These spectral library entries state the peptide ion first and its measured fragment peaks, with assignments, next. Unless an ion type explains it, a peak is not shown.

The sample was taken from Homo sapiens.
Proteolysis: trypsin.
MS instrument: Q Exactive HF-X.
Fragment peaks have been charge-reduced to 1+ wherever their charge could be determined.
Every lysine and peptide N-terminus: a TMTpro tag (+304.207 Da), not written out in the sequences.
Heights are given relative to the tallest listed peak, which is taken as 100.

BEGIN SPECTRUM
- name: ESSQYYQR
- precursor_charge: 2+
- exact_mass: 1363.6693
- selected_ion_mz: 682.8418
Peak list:
175.119	100 y1
136.076	82 Imm-Y
931.427	56 y7
736.380	51 b4
899.445	28 b5
158.093	22 y1-NH3
286.151	21 y2-NH3
112.087	17 Imm-R-NH3
434.258	17 b1
303.178	15 y2
608.324	15 b3
871.449	14 a5
449.215	13 y3-NH3
708.387	12 a4
629.306	12 y4
466.241	11 y3
305.215	11 whole tag
466.193	9 internal SSQY
844.394	9 y6
503.278	8 b2-H2O
1062.504	8 b6
612.278	7 y4-NH3
379.161	7 internal SQY
718.369	7 b4-H2O
303.131	7 internal SSQ
455.194	6 internal QYY
END SPECTRUM
Confidence: confident

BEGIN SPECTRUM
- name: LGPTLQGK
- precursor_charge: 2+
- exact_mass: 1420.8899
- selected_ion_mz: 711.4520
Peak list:
451.321	100 y1
418.299	95 b1
305.214	71 whole tag
508.342	61 y2
390.303	56 a1
1004.607	48 y7
475.321	40 b2
636.401	40 y3
673.422	31 b4
1421.900	28 precursor
947.585	25 y6
786.505	23 b5
914.564	22 b6
749.484	20 y4
256.129	16 internal GPT
619.375	15 y3-NH3
758.511	13 a5
155.082	11 internal GP
645.428	8 a4
238.119	7 internal GPT-H2O
618.391	7 y3-H2O
768.495	6 b5-H2O
199.108	6 internal PT
655.412	6 b4-H2O
369.214	6 internal GPTL
END SPECTRUM
Confidence: confident

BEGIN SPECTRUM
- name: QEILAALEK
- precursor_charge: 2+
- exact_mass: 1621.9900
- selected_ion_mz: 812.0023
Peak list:
1623.000	100 precursor
451.320	96 y1
562.317	94 b2
788.484	85 b4
675.400	82 b3
859.522	78 b5
930.558	62 b6
305.214	59 whole tag
433.273	52 b1
835.522	46 y5
764.485	45 y4
693.448	37 y3
948.606	34 y6
1043.642	30 b7
580.364	28 y2
647.405	23 a3
534.321	17 a2
1172.682	13 b8
1190.731	13 y8
405.278	12 a1
1061.692	12 y7
760.491	10 a4
374.236	5 y4-NH3^2
END SPECTRUM
Confidence: confident

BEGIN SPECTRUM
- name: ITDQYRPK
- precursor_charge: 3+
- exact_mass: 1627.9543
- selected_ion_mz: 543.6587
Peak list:
548.373	100 y2
634.374	74 b3
995.596	61 y5
418.299	61 b1
136.076	51 Imm-Y
1628.962	47 precursor
305.214	43 whole tag
1211.670	34 y7
762.432	30 b4
451.320	29 y1
390.304	22 a1
687.448	19 y3-NH3
274.690	18 y2^2
112.087	15 Imm-R-NH3
541.303	15 b6^2
448.230	12 internal QYR
519.347	12 b2
END SPECTRUM
Confidence: confident

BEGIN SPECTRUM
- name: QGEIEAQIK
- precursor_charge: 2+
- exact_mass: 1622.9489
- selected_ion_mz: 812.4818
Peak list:
1623.965	100 precursor
451.321	98 y1
619.339	64 b3
1060.562	64 b7
861.466	62 b5
305.214	47 whole tag
932.503	44 b6
433.274	42 b1
564.405	39 y2
732.423	33 b4
763.501	31 y4
1191.694	25 y8
1173.646	24 b8
892.545	21 y5
692.465	18 y3
405.279	11 a1
1005.628	11 y6
591.342	11 a3
490.297	10 b2
704.430	9 a4
1032.574	9 a7
675.441	8 y3-NH3
833.474	7 a5
243.134	5 internal EI
END SPECTRUM
Confidence: confident